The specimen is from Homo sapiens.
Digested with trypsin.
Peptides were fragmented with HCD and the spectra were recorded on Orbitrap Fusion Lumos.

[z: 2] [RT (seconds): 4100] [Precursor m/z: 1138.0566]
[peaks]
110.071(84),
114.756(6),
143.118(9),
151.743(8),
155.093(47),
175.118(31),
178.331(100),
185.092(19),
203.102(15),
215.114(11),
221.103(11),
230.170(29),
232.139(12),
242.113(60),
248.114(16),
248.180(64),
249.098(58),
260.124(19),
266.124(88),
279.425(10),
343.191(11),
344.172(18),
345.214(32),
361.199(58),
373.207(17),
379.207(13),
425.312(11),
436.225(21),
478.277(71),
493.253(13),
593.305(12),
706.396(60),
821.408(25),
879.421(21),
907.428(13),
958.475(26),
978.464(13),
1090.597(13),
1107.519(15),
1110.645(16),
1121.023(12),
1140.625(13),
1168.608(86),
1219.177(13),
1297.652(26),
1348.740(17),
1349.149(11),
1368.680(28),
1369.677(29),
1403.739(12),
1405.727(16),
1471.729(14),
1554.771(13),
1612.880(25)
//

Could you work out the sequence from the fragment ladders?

Neutral precursor mass: 2274.099 Da, from m/z 1138.0566 at charge 2+.

y series read C-terminus first; origin at water plus a proton (19.018):
y1 175.118: +156.100 = R
y2 232.139: +57.021 = G
y4 478.277: +246.138 = a gap that fits F + V (order open)
y5 593.305: +115.028 = D
y6 706.396: +113.091 = L/I
y7 821.408: +115.012 = D
y8 958.475: +137.067 = H
y10 1168.608: +210.133 = a gap that fits L/I + P (order open)
y11 1297.652: +129.044 = E
y12 1368.680: +71.028 = A
y13 1554.771: +186.091 = W
Step from the final y ion to the whole peptide (MH+): 720.33 = residues left unassigned

The b series goes from the N-terminus, and its starting value is a proton (1.007):
b2 266.124: +265.117 = a gap that fits H + Q (order open)
b3 379.207: +113.083 = L/I
b4 436.225: +57.018 = G
b5 493.253: +57.028 = G
b(n) 907.428: +414.175 = residues left unassigned
b(n) 978.464: +71.036 = A
b(n) 1107.519: +129.055 = E

b 493.253 plus y 1554.771 differs from the neutral mass plus two protons by 228.09 = a gap that fits M + P, or N + N (order open)

Sequence with mass gaps: <265.117>LGG<228.09>WAE<210.133>HDLD<246.138>GR. Each L may be isoleucine.

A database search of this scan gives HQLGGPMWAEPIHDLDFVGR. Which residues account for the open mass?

265.117 = HQ (calculated 265.117)
228.09 = PM (calculated 228.093)
210.133 = PI (calculated 210.137)
246.138 = FV (calculated 246.137)
Whole peptide: calculated 2274.100 Da, measured 2274.099.

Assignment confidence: 0.99
Annotation:
110.071: H immonium
175.118: y1
215.114: y2-NH3
232.139: y2
248.114: b2-H2O
249.098: b2-NH3
266.124: b2
361.199: b3-H2O
379.207: b3
436.225: b4
478.277: y4
493.253: b5
593.305: y5
706.396: y6
821.408: y7
907.428: b8
958.475: y8
978.464: b9
1107.519: b10
1168.608: y10
1297.652: y11
1368.680: y12
1369.677: y12 isotope
1554.771: y13